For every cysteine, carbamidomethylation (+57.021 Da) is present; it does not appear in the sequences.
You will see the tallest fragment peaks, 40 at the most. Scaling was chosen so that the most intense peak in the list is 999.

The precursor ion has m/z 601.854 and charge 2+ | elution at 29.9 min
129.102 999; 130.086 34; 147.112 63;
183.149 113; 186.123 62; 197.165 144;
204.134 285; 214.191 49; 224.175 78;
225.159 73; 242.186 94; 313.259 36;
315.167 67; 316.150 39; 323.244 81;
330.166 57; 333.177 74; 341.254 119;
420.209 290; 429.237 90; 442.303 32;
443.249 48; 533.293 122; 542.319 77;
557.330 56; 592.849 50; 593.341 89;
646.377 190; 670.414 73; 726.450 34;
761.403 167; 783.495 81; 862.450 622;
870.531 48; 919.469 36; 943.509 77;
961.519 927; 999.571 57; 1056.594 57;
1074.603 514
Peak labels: 147.112: y1 | 204.134: y2 | 333.177: y3 | 420.209: y4 | 533.293: y5 | 646.377: y6 | 761.403: y7 | 862.450: y8 | 961.519: y9 | 1074.603: y10 | 242.186: b2 | 341.254: b3 | 442.303: b4 | 557.330: b5 | 670.414: b6 | 783.495: b7 | 870.531: b8 | 999.571: b9 | 1056.594: b10 | 129.102: y1-H2O | 130.086: y1-NH3 | 186.123: y2-H2O | 315.167: y3-H2O | 316.150: y3-NH3 | 943.509: y9-H2O | 224.175: b2-H2O | 225.159: b2-NH3 | 323.244: b3-H2O | 214.191: a2 | 313.259: a3 | 592.849: parent-H2O(2+) | 593.341: parent-NH3(2+) | 330.166: int TDL | 429.237: int LVTD | 443.249: int TDLL
Top candidate: KLVTDLLSEGK
Certainty: very strong, 99%
PTMs: none
Chemical formula: C53H95N13O18
Intensity explained: 94%
From protein: Thioredoxin family protein (Fjoh_0571, A5FMG8)
Protein positions: 20-30
Organism: Flavobacterium johnsoniae
Residues whose order the peaks leave open: none

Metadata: The material is from Flavobacterium johnsoniae UW101. Proteolysis was carried out with trypsin. The instrument was Orbitrap Fusion Lumos.